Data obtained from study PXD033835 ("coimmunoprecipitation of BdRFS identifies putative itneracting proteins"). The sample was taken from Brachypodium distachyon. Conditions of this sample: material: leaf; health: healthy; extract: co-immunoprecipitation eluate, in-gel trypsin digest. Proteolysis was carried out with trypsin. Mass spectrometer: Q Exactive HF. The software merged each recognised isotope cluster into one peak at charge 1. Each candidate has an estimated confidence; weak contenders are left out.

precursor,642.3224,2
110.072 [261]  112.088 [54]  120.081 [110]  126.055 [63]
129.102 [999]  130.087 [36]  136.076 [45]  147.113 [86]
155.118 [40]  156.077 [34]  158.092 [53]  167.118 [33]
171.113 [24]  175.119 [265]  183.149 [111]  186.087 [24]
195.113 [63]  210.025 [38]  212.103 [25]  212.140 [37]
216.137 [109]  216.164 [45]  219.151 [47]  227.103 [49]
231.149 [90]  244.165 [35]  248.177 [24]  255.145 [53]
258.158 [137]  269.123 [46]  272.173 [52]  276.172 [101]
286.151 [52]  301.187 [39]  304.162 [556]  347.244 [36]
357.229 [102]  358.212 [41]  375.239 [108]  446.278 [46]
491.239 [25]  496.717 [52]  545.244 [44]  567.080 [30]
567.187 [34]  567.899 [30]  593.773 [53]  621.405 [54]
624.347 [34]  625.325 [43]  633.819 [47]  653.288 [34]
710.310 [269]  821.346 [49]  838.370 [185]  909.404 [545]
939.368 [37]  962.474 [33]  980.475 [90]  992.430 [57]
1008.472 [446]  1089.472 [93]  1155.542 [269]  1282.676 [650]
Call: KFVAQGAYDT[Formyl]R
Confidence: 90%
Calculated mass: 1282.6306 Da
What each peak is: immonium R-17 at 112.088, immonium F at 120.081, immonium Y at 136.076, y1-17 at 158.092, int(VA) at 171.113, y1 at 175.119, int(QG) at 186.087, a2 at 248.177, b2-18 at 258.158, b2 at 276.172, y2-18 at 286.151, y2 at 304.162, a3 at 347.244, b3-18 at 357.229, b3-17 at 358.212, b3 at 375.239, b4 at 446.278, y5 at 653.288, y6 at 710.310, y7-17 at 821.346, y7 at 838.370, y8 at 909.404, b9-18 at 962.474, b9 at 980.475, y9 at 1008.472, y10 at 1155.542